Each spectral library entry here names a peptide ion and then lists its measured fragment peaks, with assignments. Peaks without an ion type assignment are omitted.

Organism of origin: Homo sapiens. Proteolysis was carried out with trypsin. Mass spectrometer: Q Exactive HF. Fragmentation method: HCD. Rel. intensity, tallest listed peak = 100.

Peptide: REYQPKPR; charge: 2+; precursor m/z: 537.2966
102.055, 4.8 imm. E
112.087, 10.1 imm. R-NH3
129.112, 5.6 a1
136.076, 9.7 imm. Y
157.108, 8.7 y1-H2O
175.119, 32.5 y1
255.143, 14.3 y2-NH3
269.125, 4.8 b2-NH3
272.171, 11.7 y2
497.317, 10.0 y4
528.290, 4.4 precursor-H2O++
528.780, 100.0 precursor-NH3++
577.275, 7.1 b4
788.441, 7.1 y6
802.414, 12.3 b6
899.462, 4.5 b7
900.458, 5.9 y7-NH3
917.484, 9.7 y7
Confidence: 99%

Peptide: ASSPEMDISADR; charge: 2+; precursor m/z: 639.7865
102.056, 12.8 imm. E
131.082, 9.9 a2
141.066, 16.4 b2-H2O
159.077, 13.2 b2
175.119, 71.3 y1
228.099, 21.9 b3-H2O
361.184, 9.8 y3
448.215, 39.3 y4
473.171, 9.7 int PEMD
517.233, 100.0 y9++
551.743, 17.6 y10-H2O++
560.754, 11.1 y10++
561.303, 36.2 y5
676.326, 49.4 y6
807.364, 76.7 y7
936.411, 49.7 y8
1033.457, 63.1 y9
Confidence: 99%

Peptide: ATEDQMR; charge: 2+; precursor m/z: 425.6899
101.072, 20.6 imm. Q
102.055, 21.4 imm. E
104.053, 29.2 imm. M
112.087, 10.4 imm. R-NH3
145.097, 32.9 a2
155.081, 14.5 b2-H2O
158.092, 14.2 y1-NH3
173.092, 22.6 b2
175.119, 100.0 y1
306.160, 9.2 y2
416.206, 7.9 y3-H2O
417.187, 9.1 y3-NH3
434.214, 22.1 y3
549.244, 39.8 y4
678.287, 51.8 y5
Confidence: 99%